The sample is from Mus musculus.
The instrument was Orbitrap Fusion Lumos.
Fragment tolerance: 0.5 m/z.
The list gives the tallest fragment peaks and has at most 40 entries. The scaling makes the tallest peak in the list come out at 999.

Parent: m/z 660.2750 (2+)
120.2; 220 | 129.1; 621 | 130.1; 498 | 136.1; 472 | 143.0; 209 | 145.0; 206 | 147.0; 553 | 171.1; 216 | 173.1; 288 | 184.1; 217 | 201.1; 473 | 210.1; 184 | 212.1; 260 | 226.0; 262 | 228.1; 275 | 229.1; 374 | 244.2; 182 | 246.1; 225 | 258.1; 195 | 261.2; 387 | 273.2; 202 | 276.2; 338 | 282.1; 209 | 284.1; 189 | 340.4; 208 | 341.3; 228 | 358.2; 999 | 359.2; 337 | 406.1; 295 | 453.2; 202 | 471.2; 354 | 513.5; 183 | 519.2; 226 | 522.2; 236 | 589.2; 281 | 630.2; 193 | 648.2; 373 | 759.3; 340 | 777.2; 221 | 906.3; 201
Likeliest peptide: KREEEEY[Phospho]EK (confidence 99%)
Modifications: phosphorylation on Y7 | Formula: C52H83N14O24P | Calculated mass: 1318.5442 Da | Matched intensity: 22% | Cleavages seen: 6 of 8 | Order not fixed by the main ion series: K1-E3
Peak labels:
| m/z | ion |
|---|---|
| 147.0 | y_1+ |
| 276.2 | y_2+ |
| 519.2 | y_3+ |
| 648.2 | y_4+ |
| 777.2 | y_5+ |
| 906.3 | y_6+ |
| 129.1 | y_1-H2O+ |
| 258.1 | y_2-H2O+ |